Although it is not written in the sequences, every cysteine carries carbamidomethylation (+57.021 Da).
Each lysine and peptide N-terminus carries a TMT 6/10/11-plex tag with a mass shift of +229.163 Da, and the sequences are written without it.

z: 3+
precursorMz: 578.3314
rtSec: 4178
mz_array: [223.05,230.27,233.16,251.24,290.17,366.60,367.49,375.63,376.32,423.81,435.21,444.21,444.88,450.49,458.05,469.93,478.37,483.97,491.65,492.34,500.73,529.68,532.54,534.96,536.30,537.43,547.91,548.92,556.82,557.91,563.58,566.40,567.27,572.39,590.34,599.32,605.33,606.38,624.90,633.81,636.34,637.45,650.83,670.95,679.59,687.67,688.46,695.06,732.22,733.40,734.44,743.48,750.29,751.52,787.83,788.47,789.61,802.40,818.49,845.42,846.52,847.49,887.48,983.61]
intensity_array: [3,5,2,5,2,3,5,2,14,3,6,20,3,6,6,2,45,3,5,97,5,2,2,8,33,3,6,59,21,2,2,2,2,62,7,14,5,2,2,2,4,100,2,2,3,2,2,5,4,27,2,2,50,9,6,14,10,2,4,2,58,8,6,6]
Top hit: DIFQLHLTCK
Chance of being right: 99%
Modified residues: only the fixed ones
Precursor mass error: -1.4 ppm
Share of listed intensity explained: 72%
Bonds covered: 8 of 9
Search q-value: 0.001
Observed mass: 1731.972 Da
Order not fixed by the main ion series: I2-F3
Labelled peaks:
- y1, 376.32
- y2, 536.30
- y3, 637.45
- y4, 750.29
- y5, 887.48
- y5^2+, 444.21
- y6^2+, 500.73
- y9^2+, 695.06
- b3, 605.33
- b4, 733.40
- b5, 846.52
- b5^2+, 423.81
- b6, 983.61
- b6^2+, 492.34
- b7^2+, 548.92
- b8^2+, 599.32
- p-18^3+, 572.39
- y2 iso1, 537.43
- b3 iso1, 606.38
- b4 iso1, 734.44
- b5 iso1, 847.49

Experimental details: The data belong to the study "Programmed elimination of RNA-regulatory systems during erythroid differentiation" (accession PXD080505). The study covers Homo sapiens and Mus musculus. Experimental condition: material: sorted blood reticulocytes; method: TMT multiplexed, SPS-MS3 with FAIMS; fraction: BPRP fraction 05. Digestion of the proteins employed trypsin. Frag. method: CID. Fragment tolerance: 0.5 m/z.